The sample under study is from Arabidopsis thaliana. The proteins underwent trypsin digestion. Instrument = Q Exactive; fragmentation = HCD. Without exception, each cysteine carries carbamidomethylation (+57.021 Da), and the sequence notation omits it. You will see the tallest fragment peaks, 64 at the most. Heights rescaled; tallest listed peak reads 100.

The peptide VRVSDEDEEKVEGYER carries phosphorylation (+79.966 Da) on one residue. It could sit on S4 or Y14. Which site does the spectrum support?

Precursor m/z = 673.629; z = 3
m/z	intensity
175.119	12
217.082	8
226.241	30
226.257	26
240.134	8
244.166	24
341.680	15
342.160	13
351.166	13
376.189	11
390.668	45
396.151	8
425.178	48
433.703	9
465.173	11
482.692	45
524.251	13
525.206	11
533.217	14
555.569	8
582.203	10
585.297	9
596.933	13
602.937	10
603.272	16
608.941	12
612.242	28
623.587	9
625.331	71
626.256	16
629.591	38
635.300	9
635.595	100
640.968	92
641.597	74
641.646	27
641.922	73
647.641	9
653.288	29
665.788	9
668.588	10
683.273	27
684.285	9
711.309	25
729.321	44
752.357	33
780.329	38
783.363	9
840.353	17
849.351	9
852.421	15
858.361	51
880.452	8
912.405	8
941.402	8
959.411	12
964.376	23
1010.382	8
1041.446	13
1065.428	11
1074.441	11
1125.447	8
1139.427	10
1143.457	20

Modification at S4 explains y4 at 524.251, y5 at 653.288 and y6 at 752.357; modification at Y14 does not. The site is S4, that is, VRVS[Phospho]DEDEEKVEGYER.

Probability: 99%
Annotation:
* 175.119 = y1
* 524.251 = y4
* 653.288 = y5
* 752.357 = y6
* 880.452 = y7
* 1010.382 = b8
* 1139.427 = b9
* 858.361 = b14(2+)
* 783.363 = b7-H3PO4
* 912.405 = b8-H3PO4
* 1041.446 = b9-H3PO4
* 849.351 = b14-H2O(2+)
* 640.968 = precursor-H3PO4(3+)